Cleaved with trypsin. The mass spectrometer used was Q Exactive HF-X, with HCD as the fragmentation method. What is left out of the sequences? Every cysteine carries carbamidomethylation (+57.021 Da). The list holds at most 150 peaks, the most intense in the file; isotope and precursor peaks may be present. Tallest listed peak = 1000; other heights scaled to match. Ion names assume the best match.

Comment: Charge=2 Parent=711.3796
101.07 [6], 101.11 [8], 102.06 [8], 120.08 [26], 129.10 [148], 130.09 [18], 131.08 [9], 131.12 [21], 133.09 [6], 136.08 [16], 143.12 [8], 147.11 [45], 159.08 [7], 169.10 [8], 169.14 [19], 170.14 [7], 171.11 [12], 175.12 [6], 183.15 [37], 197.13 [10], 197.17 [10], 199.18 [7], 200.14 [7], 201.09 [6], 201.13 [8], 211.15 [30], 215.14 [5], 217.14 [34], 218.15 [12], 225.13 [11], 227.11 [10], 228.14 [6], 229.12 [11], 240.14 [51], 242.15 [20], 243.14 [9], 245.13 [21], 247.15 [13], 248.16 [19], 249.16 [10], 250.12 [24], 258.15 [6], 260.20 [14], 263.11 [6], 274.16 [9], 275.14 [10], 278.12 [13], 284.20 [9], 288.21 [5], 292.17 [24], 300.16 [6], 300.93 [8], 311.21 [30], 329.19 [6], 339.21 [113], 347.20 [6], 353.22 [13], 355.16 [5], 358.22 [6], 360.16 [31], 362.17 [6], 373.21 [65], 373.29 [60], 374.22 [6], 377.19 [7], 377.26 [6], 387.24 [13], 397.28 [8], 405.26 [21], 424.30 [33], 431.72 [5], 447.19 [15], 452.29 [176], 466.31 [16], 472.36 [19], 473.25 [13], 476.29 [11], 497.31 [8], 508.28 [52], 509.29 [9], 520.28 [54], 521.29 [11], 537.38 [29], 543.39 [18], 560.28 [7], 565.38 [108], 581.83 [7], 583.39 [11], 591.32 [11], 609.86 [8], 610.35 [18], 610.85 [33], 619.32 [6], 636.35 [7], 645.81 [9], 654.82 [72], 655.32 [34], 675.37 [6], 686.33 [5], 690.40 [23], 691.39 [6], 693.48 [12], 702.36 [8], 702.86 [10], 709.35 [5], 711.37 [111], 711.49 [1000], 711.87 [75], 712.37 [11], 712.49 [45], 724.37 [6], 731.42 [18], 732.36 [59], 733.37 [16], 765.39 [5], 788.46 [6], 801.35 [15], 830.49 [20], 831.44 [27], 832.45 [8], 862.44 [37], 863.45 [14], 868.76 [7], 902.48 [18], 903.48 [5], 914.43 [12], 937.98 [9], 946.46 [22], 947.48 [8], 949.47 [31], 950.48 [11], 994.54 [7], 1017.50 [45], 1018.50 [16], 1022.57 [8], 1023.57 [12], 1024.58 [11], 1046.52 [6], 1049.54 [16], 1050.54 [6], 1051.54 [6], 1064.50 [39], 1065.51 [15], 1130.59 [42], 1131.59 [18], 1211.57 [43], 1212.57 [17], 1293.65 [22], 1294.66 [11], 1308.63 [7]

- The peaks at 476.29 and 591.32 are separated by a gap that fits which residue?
  Observed 115.03, residue mass 115.03, matched to aspartate (D).

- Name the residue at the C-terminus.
  K (lysine).

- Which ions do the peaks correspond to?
  101.11 -> a1, 102.06 -> immonium E, 120.08 -> immonium F, 129.10 -> y1-H2O, 130.09 -> y1-NH3, 136.08 -> immonium Y, 147.11 -> y1, 258.15 -> y2-H2O, 274.16 -> b2-H2O, 275.14 -> b2-NH3, 292.17 -> b2, 300.16 -> internal-IAD, 360.16 -> internal-PDF, 373.21 -> y3, 374.22 -> y3 M+1, 377.26 -> a3, 387.24 -> b3-H2O, 405.26 -> b3, 476.29 -> b4, 520.28 -> y4, 521.29 -> y4 M+1, 591.32 -> b5, 690.40 -> b6, 702.86 -> prec-NH3(2+), 732.36 -> y6, 733.37 -> y6 M+1, 831.44 -> y7, 832.45 -> y7 M+1, 902.48 -> b8, 903.48 -> b8 M+1, 946.46 -> y8, 947.48 -> y8 M+1, 1017.50 -> y9, 1018.50 -> y9 M+1, 1049.54 -> b9, 1050.54 -> b9 M+1, 1051.54 -> b9 M+2, 1130.59 -> y10, 1131.59 -> y10 M+1, 1293.65 -> y11, 1294.66 -> y11 M+1

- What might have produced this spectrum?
  KYIADVPDFPEK (high)
Another precursor seems to contribute: LPFDSPEQPYTK, 2+, precursor 711.36. Ions: 211.15 -> b2, 248.16 -> y2, 358.22 -> b3, 473.25 -> b4, 508.28 -> y4, 560.28 -> b5, 765.39 -> y6, 862.44 -> y7, 914.43 -> b8, 949.47 -> y8, 1064.50 -> y9, 1211.57 -> y10, 1308.63 -> y11